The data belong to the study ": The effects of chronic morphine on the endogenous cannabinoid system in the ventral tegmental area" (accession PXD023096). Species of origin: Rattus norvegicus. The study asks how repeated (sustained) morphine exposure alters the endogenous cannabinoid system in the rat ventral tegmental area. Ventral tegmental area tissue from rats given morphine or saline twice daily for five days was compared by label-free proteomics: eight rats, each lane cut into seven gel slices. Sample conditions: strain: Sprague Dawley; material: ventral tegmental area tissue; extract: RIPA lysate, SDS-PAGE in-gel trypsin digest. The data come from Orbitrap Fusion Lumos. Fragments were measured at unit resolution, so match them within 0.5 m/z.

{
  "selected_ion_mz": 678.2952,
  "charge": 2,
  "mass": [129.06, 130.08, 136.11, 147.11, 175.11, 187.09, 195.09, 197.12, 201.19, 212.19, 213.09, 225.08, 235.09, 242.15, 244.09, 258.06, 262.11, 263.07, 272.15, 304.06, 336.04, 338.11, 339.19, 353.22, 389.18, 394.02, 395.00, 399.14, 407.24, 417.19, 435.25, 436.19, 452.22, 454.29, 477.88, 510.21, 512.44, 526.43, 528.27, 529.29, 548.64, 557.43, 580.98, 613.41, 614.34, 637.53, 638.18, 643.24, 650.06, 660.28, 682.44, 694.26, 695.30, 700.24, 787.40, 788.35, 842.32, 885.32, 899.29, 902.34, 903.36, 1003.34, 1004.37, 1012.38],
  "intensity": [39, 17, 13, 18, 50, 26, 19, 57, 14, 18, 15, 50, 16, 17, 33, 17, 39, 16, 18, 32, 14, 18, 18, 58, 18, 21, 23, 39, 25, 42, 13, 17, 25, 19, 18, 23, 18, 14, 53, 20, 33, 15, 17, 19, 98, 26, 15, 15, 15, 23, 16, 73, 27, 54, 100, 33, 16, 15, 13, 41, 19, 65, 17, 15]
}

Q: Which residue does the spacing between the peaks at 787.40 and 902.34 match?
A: A difference of 114.94 is observed; it matches aspartate (D), residue mass 115.03.

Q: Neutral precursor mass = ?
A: Take the m/z, subtract 1.00728, multiply what remains by 2, and you get 1354.576 Da.

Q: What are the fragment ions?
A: y1+ +R 175.11, y2+ +S 262.11, y3+ +H 399.14, y4+ +E 528.27, y5+ +D 643.24, y6+ +G 700.24, y7+ +S 787.40, y8+ +D 902.34, y9+ +T 1003.34, b2+ +(pyro)-QL 225.08, b3+ +Q 353.22, b4+ +T 454.29, y4-H2O+ 510.21, y8-NH3+ 885.32, b3-NH3+ 336.04, b4-H2O+ 436.19, b6-H2O+ 638.18, a2+ 197.12, y4+ isotope 529.29, y7+ isotope 788.35, y8+ isotope 903.36, y9+ isotope 1004.37

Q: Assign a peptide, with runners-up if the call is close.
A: {"(pyro)-QLQTDSGDEHSR": "99%"}

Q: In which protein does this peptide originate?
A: Tetratricopeptide repeat protein 5 (Ttc5, Q5BK48), residues 148 to 159.

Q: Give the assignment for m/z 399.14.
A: It is y3+ at m/z 399.14: the last 3 residues (HSR), charge 1+.

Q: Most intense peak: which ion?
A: The peak at m/z 787.40 comes from y7+, that is, the last 7 residues (SGDEHSR), charge 1+.